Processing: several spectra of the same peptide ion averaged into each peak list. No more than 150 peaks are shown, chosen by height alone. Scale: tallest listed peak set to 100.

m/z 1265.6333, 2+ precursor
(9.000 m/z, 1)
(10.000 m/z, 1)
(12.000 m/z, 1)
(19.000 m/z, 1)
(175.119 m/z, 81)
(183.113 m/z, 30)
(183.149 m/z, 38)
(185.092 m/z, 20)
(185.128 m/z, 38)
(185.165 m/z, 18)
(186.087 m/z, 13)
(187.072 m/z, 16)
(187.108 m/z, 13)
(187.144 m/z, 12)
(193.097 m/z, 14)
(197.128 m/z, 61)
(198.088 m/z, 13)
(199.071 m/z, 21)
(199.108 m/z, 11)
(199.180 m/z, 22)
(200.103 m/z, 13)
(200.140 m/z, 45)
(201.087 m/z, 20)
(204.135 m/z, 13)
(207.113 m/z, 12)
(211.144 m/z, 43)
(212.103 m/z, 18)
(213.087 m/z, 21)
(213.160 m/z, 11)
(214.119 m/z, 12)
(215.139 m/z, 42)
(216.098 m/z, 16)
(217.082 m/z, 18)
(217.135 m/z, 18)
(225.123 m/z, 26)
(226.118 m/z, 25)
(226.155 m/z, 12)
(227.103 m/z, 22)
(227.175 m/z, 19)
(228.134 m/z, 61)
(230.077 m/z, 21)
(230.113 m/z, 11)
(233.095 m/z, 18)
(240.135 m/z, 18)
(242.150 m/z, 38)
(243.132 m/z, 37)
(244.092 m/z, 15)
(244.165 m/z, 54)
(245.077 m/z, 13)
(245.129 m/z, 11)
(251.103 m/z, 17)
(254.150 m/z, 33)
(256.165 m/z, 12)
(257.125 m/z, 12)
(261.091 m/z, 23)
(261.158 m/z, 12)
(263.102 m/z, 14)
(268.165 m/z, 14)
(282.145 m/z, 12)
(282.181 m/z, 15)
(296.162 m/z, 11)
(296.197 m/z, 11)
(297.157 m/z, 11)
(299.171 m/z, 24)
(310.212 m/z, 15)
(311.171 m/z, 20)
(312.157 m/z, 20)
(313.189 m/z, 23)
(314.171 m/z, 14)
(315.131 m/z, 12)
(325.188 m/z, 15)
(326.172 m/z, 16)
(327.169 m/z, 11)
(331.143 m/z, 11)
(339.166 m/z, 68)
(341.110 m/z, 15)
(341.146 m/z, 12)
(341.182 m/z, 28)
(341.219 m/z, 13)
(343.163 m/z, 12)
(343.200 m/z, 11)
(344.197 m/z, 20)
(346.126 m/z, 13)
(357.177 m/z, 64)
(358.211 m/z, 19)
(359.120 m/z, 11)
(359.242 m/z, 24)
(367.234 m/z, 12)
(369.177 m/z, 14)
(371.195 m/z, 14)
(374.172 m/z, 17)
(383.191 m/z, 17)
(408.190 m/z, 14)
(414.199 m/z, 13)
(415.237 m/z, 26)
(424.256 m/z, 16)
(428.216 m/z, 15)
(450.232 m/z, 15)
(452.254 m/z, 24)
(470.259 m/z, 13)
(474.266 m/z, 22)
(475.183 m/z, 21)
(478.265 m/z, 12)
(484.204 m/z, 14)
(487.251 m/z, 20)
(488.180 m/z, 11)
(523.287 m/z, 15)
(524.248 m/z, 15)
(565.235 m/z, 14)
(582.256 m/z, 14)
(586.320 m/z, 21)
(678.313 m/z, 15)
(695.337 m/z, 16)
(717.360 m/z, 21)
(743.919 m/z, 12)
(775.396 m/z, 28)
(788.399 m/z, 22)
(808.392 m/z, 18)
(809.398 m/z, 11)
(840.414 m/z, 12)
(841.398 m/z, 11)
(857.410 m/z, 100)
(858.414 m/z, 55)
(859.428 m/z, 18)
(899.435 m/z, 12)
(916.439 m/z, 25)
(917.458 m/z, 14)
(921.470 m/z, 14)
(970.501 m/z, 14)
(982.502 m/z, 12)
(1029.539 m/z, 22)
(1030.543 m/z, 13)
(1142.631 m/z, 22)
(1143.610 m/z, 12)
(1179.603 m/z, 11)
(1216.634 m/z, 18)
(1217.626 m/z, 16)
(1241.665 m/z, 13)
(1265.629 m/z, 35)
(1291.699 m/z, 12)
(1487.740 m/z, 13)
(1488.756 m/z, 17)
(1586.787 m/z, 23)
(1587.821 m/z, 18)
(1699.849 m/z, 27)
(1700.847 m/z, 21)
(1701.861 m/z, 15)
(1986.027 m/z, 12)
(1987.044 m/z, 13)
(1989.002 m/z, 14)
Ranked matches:
1) ELNLADSSLSEEVLIQ(deam)AMVENPK [99%]
Elemental formula: C108H180N26O41S; Theoretical neutral mass: 2529.2520 Da; Intensity explained: 22%
Fragment matches: 215.139 (a2), 225.123 (b2-18), 226.155 (y2-18), 243.132 (b2), 244.165 (y2), 299.171 (internal NLA), 314.171 (internal IQ(deam)A), 339.166 (b3-18), 341.146 (internal ENP), 341.182 (y3-17), 341.219 (internal LNL), 343.163 (internal VEN), 346.126 (internal SEE), 357.177 (b3), 358.211 (y3), 414.199 (internal NLAD), 452.254 (b4-18), 470.259 (b4), 487.251 (y4), 523.287 (b5-18), 586.320 (y5), 717.360 (y6), 788.399 (y7), 899.435 (y8-18), 1143.610 (y10), 1265.629 (parent^2)

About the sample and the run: Sampled organism(s): Escherichia coli. Method used for fragmentation: HCD.